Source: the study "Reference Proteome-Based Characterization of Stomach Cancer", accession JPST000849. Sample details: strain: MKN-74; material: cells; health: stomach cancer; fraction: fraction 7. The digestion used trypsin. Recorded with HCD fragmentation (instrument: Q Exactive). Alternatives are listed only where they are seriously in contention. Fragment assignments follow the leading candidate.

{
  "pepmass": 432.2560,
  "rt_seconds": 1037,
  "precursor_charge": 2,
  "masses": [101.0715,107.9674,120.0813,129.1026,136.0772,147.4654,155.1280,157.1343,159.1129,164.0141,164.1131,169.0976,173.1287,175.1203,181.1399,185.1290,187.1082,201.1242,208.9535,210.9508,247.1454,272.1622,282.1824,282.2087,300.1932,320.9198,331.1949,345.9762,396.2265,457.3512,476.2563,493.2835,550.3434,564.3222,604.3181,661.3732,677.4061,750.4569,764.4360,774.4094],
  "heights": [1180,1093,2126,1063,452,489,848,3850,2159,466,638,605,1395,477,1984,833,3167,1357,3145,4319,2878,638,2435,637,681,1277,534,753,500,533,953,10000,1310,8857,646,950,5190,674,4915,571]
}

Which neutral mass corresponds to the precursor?
862.497 Da, the result of (m/z minus 1.00728) times 2.

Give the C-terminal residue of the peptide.
R, that is, arginine.

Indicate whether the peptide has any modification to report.
Yes. To report: a heavy SILAC label on R8.

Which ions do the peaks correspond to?
101.0715 imm. Q, 157.1343 int(IA-CO), 159.1129 a2, 164.1131 y1-NH3, 169.0976 b2-H2O, 173.1287 int(SI-CO), 181.1399 y1, 185.1290 int(IA), 187.1082 b2, 201.1242 int(SI), 247.1454 y4++, 272.1622 int(SIA), 282.1824 b3-H2O, 300.1932 b3, 396.2265 y3, 476.2563 y4-NH3, 493.2835 y4, 564.3222 y5, 677.4061 y6, 764.4360 y7

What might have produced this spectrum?
1. VSIAPSQR[+6.0201]: 99%

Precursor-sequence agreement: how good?
The calculated value is m/z 432.2557, and the resulting error is +0.8 ppm.

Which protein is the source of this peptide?
U4/U6 small nuclear ribonucleoprotein Prp3 (PRPF3, O43395), residues 315 to 322.

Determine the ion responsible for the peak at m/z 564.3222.
The ion observed at m/z 564.3222 is y5. It represents the last 5 residues (APSQR), charge 1+.

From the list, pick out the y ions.
y1, y3, y4, y5, y6 and y7.